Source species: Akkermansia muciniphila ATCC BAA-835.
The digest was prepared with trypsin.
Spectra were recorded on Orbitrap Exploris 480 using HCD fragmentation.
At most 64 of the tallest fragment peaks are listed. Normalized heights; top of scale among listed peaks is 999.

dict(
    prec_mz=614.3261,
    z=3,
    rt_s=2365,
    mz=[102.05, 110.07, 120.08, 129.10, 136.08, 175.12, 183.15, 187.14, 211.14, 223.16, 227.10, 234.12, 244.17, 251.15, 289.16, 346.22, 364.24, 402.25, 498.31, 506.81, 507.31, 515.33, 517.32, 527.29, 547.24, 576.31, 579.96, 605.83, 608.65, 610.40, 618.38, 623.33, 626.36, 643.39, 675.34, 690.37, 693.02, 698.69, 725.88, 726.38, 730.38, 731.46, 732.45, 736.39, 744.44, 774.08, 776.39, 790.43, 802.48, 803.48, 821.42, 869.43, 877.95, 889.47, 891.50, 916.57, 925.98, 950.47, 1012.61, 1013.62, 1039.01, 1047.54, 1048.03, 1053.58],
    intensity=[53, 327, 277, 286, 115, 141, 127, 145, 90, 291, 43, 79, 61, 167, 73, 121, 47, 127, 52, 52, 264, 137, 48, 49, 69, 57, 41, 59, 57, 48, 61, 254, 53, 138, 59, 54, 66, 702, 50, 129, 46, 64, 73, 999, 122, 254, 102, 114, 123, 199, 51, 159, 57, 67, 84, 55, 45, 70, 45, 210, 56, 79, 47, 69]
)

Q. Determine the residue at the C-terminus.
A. Arginine, i.e. R.

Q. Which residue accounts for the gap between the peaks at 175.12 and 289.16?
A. The match is asparagine (N): gap 114.04, residue mass 114.04.

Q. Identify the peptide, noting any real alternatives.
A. {"LKGMLDYEFTQLINR": "99%"}

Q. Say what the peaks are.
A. 102.05 [imm(E)]; 120.08 [imm(F)]; 136.08 [imm(Y)]; 175.12 [y1]; 289.16 [y2]; 402.25 [y3]; 515.33 [y4]; 608.65 [precursor-NH3+++]; 626.36 [y5-NH3]; 643.39 [y5]; 744.44 [y6]; 821.42 [b7]; 891.50 [y7]; 950.47 [b8]

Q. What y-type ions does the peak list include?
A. y1, y2, y3, y4, y5, y6 and y7.

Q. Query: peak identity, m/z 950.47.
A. The peak at m/z 950.47 is assigned to b8, which represents the first 8 residues (LKGMLDYE), charge 1+.

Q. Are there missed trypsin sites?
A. 1, on the C-terminal side of K2.